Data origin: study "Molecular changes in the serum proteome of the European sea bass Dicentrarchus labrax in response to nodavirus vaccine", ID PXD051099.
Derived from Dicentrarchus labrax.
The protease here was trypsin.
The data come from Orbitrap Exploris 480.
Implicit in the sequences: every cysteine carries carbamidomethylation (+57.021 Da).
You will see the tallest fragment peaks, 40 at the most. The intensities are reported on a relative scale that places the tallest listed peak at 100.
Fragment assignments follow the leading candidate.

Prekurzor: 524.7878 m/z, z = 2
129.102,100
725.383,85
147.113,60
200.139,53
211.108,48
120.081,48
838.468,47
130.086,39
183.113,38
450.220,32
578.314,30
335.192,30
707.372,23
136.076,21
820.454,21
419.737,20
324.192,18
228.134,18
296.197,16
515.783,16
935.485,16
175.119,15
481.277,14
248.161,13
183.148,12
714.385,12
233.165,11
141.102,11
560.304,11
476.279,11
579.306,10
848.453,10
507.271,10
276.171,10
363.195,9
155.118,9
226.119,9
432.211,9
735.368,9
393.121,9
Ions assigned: y1 +K (147.113), y2 +T (248.161), y3 +S (335.192), y4 +D (450.220), y5 +K (578.314), y6 +F (725.383), y6(2+) (363.195), y7 +L (838.468), y7(2+) (419.737), y8(2+) +L (476.279), b2 +N[Ammonia-loss]L (211.108), b3 +L (324.192), b6 +FKD (714.385), y1-18 (129.102), y1-17 (130.086), y4-18 (432.211), y5-18 (560.304), y6-18 (707.372), y7-18 (820.454), a2 (183.113), a3 (296.197), precursor-18(2+) (515.783), int. FK (276.171), imm F (120.081)
Match: N[Ammonia-loss]LLFKDSTK (90%)
Calculated mass: 1047.5601 Da
Matched intensity: 76%
Cleavages seen: 8 of 8
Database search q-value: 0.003
Neutral mass: 1047.561 Da
Stretches of unproven order: none